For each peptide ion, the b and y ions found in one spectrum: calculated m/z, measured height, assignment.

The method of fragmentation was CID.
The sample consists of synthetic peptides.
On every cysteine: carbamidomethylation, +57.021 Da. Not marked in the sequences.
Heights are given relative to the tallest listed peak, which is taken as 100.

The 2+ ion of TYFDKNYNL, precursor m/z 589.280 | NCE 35
(246.145 3.9) = y2
(265.118 26.1) = b2
(326.177 0.1) = y5++
(328.158 0.1) = b5++
(385.179 0.5) = b6++
(409.208 1.2) = y3
(412.187 5.7) = b3
(457.224 4.0) = y7++
(466.711 0.2) = b7++
(523.733 100.0) = b8++
(527.214 5.4) = b4
(538.756 1.7) = y8++
(651.346 3.5) = y5
(655.309 2.5) = b5
(766.373 12.2) = y6
(769.352 2.6) = b6
(913.441 72.3) = y7
(932.415 10.8) = b7
(1046.458 6.6) = b8
(1076.505 0.2) = y8

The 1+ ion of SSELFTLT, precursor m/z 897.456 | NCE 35
(304.114 0.5) = b3
(334.197 0.4) = y3
(417.198 3.4) = b4
(481.266 5.9) = y4
(564.266 20.2) = b5
(594.350 4.9) = y5
(665.314 29.4) = b6
(723.392 1.9) = y6
(778.398 100.0) = b7
(810.424 0.1) = y7

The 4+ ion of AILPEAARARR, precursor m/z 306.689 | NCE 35
(175.119 0.6) = y1
(185.128 7.1) = b2
(186.791 0.1) = y4+++
(201.632 0.1) = y3++
(210.470 0.1) = y5+++
(234.149 1.5) = y6+++
(277.163 0.1) = y7+++
(298.213 1.6) = b3
(315.201 0.1) = y5++
(347.209 100.0) = y9+++
(350.545 0.8) = b10+++
(350.720 0.8) = y6++
(384.904 4.0) = y10+++
(395.265 0.1) = b4
(402.257 0.5) = y3
(415.241 1.4) = y7++
(463.768 4.3) = y8++
(524.308 0.1) = b5
(525.314 0.1) = b10++

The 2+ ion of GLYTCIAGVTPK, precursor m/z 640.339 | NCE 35
(244.166 13.5) = y2
(334.176 3.5) = b3
(343.216 0.3) = y7++
(345.213 99.2) = y3
(423.231 0.8) = y8++
(435.224 5.2) = b4
(444.282 3.7) = y4
(473.755 1.4) = y9++
(501.303 26.1) = y5
(555.287 26.6) = y10++
(572.340 15.6) = y6
(595.254 4.0) = b5
(611.829 3.5) = y11++
(685.424 9.3) = y7
(708.339 6.1) = b6
(779.376 13.9) = b7
(836.397 4.2) = b8
(845.455 14.3) = y8
(935.466 100.0) = b9
(946.503 16.1) = y9
(1036.513 20.3) = b10
(1109.566 3.5) = y10
(1133.566 0.7) = b11

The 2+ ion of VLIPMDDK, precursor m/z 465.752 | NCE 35
(147.113 0.2) = y1
(213.160 40.4) = b2
(254.607 0.1) = y4++
(262.140 4.3) = y2
(303.134 0.6) = y5++
(326.244 31.2) = b3
(359.676 9.4) = y6++
(377.167 0.2) = y3
(416.218 0.4) = y7++
(423.297 0.4) = b4
(508.207 0.3) = y4
(554.337 0.1) = b5
(605.260 100.0) = y5
(669.364 4.9) = b6
(718.344 57.6) = y6
(784.391 0.3) = b7
(831.428 1.8) = y7

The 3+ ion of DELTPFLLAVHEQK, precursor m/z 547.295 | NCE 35
(245.077 13.0) = b2
(271.140 0.1) = y4++
(275.171 0.3) = y2
(320.674 0.1) = y5++
(356.193 0.2) = y6++
(358.161 3.2) = b3
(404.214 0.3) = y3
(459.209 4.3) = b4
(469.277 0.3) = y8++
(541.273 1.6) = y4
(591.338 25.9) = y10++
(618.835 0.1) = b11++
(640.341 0.3) = y5
(641.861 44.1) = y11++
(698.403 100.0) = y12++
(703.330 0.1) = b6
(711.378 0.3) = y6
(762.925 0.2) = y13++
(816.414 0.1) = b7
(824.462 0.2) = y7
(929.498 0.1) = b8
(1084.615 0.1) = y9
(1099.603 0.1) = b10
(1181.668 0.1) = y10

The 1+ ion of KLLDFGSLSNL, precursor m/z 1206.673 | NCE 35
(355.270 2.9) = b3
(446.261 1.1) = y4
(470.297 16.5) = b4
(533.293 3.2) = y5
(590.314 1.2) = y6
(617.366 22.9) = b5
(674.387 16.1) = b6
(737.383 37.2) = y7
(761.419 28.8) = b7
(852.410 3.5) = y8
(874.503 100.0) = b8
(961.535 50.4) = b9
(965.494 8.4) = y9
(1075.578 73.2) = b10
(1078.578 4.9) = y10